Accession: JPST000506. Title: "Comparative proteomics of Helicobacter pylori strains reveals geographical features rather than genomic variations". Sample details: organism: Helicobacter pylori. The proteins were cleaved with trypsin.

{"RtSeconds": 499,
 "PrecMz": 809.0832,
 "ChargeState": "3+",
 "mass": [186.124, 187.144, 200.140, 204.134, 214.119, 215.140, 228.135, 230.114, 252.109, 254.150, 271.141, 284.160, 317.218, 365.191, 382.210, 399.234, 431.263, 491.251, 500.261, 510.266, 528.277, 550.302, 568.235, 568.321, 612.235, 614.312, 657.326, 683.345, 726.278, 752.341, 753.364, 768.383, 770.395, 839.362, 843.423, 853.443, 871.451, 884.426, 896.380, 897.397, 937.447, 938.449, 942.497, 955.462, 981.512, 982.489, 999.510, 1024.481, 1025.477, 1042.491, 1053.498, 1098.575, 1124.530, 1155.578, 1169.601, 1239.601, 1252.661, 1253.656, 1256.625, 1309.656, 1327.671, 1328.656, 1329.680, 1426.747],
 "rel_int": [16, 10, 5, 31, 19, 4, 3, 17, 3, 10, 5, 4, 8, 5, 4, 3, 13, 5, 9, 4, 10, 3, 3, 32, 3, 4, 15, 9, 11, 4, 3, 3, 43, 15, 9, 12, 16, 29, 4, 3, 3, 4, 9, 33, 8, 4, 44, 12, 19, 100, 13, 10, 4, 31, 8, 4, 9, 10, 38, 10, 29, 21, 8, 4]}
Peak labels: 186.124 (a2); 187.144 (internal IT-28); 200.140 (internal QV-28); 204.134 (y2); 214.119 (b2); 215.140 (internal IT); 228.135 (internal QV); 230.114 (internal TQ); 252.109 (internal HN); 271.141 (b3); 317.218 (y3); 365.191 (internal HNI); 382.210 (b4-17); 399.234 (b4); 431.263 (y4); 491.251 (b9-18^2+); 500.261 (b9^2+); 510.266 (b5-18); 528.277 (b5); 568.321 (y5); 657.326 (b6); 683.345 (y6); 770.395 (b7); 853.443 (b8-18); 871.451 (b8); 884.426 (y8); 937.447 (y9-18); 955.462 (y9); 981.512 (b9-18); 982.489 (b9-17); 999.510 (b9); 1024.481 (y10-18); 1025.477 (y10-17); 1042.491 (y10); 1098.575 (b10); 1155.578 (y11); 1169.601 (b11); 1239.601 (y12-17); 1252.661 (b12-18); 1253.656 (b12-17); 1256.625 (y12); 1309.656 (y13-18); 1327.671 (y13); 1426.747 (y14)
ID: [Carbamidomethyl]-VGGKEEITQVATISANSDHNIGK (confidence 75%)
Observed mass: 2424.228 Da